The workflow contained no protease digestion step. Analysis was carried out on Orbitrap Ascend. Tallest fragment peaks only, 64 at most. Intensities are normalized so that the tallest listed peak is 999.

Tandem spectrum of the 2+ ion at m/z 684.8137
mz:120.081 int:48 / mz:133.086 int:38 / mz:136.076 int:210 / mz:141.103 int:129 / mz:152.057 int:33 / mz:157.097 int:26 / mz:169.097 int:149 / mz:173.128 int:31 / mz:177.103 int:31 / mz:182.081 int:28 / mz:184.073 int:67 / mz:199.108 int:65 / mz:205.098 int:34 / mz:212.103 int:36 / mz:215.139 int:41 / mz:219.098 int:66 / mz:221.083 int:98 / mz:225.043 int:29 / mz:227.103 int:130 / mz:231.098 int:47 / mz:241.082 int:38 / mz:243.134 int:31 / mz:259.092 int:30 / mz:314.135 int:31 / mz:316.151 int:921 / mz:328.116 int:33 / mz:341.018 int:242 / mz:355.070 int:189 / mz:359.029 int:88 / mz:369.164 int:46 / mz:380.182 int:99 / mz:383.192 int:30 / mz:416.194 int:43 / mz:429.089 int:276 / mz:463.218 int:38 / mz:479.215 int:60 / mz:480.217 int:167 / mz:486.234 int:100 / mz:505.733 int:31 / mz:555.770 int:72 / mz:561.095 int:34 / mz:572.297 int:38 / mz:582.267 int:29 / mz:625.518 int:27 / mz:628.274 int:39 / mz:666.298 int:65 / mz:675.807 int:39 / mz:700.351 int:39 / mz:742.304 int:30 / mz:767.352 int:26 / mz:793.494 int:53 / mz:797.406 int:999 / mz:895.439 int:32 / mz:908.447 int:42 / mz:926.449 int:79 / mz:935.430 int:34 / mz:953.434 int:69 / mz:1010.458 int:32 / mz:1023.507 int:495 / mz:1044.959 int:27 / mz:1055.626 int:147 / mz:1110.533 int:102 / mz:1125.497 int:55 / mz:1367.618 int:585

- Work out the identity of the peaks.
  205.10: y1 +W
416.19: y3 +PN
572.30: y4 +R
700.35: y5 +Q
797.41: y6 +P
926.45: y7 +E
1023.51: y8 +P
1110.53: y9 +S
555.77: y9^2
259.09: b2 +EE
953.43: b8
908.45: y7-H2O
241.08: b2-H2O
328.12: b3-H2O
935.43: b8-H2O
231.10: a2
675.81: parent-H2O^2
314.14: internal-ESP

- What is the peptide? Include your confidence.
  1) EESPEPQRPNW (very high)

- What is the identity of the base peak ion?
  At m/z 797.406 the ion is y6, which denotes the last 6 residues (PQRPNW), charge 1+.

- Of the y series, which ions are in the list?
  y1, y3, y4, y5, y6, y7, y8 and y9.

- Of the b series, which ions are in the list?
  b2 and b8.